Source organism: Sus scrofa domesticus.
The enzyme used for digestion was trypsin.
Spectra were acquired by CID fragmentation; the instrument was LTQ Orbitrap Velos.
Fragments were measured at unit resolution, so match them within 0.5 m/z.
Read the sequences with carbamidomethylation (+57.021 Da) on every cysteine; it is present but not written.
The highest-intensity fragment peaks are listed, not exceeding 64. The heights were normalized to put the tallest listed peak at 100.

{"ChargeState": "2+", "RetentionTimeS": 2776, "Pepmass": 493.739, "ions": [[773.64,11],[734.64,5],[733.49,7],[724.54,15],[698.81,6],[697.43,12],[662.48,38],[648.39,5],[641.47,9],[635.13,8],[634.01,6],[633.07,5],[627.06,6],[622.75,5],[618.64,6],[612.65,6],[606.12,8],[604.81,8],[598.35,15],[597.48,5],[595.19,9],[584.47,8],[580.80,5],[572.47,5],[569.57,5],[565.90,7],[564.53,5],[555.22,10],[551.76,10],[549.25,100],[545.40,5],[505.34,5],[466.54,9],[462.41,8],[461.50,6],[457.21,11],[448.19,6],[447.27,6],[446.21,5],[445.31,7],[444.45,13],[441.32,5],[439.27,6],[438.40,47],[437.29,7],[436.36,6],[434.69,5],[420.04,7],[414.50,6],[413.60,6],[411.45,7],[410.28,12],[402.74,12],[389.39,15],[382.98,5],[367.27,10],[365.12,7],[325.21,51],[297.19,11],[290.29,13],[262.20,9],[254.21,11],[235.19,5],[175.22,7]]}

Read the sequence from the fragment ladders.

A precursor at m/z 493.739 with charge 2+ means a neutral mass of 985.463 Da.

y ions read from the C-terminal end; the starting point is water plus a proton (19.018):
y1 175.22: +156.20 = R
y2 290.29: +115.07 = D
y3 389.39: +99.10 = V
y4 549.25: +159.86 = C(+57.02)
y5 662.48: +113.23 = L/I
y6 733.49: +71.01 = A
Subtract the last y ion from the whole peptide (MH+): 252.98 = a gap that may be P + R (this step gives no order)

b series, read from the N-terminus, beginning at a proton (1.007):
b(n) 254.21: +253.20 = a gap that may be P + R (this step gives no order)
b(n) 325.21: +71.00 = A
b(n) 598.35: +273.14 = a gap that may be C(+57.02) + L/I, or S + W (this step gives no order)
b(n) 697.43: +99.08 = V
Whole peptide (MH+, less water) minus the last b ion: 271.03 = a gap that may be D + R (this step gives no order)

Together the steps give (253.20 Da)ALCVDR, with each open stretch written as its mass. Each L may be isoleucine.

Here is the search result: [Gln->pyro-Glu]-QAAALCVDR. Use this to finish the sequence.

Gap 253.20 -> [Gln->pyro-Glu]-QAA (253.106)
The whole peptide comes to 985.465 Da, against 985.463 measured.

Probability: 99%
Fragment annotation: 175.22 y1+ | 254.21 b3+ | 290.29 y2+ | 325.21 b4+ | 367.27 y6++ | 389.39 y3+ | 402.74 y7++ | 438.40 b5+ or y8++ | 549.25 y4+ | 598.35 b6+ | 662.48 y5+ | 697.43 b7+ | 733.49 y6+